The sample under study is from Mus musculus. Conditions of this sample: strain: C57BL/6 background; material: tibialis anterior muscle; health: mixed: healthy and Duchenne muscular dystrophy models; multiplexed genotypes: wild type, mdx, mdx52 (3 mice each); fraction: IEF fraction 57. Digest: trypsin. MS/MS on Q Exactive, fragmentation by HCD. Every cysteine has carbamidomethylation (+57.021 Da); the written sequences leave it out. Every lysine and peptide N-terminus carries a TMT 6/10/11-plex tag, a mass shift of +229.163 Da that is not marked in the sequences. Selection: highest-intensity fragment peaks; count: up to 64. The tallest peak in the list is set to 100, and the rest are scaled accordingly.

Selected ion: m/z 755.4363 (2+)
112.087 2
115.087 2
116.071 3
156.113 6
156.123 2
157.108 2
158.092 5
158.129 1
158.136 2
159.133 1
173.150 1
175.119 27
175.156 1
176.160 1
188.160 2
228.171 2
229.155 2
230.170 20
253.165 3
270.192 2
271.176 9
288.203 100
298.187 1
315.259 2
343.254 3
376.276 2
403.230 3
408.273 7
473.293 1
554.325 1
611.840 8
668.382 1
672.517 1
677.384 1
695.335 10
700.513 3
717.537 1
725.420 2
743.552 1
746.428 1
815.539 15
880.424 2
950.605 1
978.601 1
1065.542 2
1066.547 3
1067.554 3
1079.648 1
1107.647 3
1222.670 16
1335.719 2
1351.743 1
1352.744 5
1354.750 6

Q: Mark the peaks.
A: {"y1": 175.119, "y2": 288.203, "y3": 403.230, "y5": 695.335, "b1": 343.254, "b2": 700.513, "b3": 815.539, "b4": 978.601, "b5": 1107.647, "b5²⁺": 554.325, "b6": 1222.670, "b6²⁺": 611.840, "b7²⁺": 668.382, "y1-H2O": 157.108, "y1-NH3": 158.092, "y2-H2O": 270.192, "y2-NH3": 271.176, "a1": 315.259, "a2": 672.517, "a4": 950.605, "a5": 1079.648, "parent-H2O²⁺": 746.428, "int. KD": 473.293, "immonium R-NH3": 112.087, "intact tag": 230.170}

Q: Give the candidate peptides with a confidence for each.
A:
* LKDYEDLR, probability 99%

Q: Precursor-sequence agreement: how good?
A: Referenced to the computed m/z of 755.4375, the error is -1.6 ppm.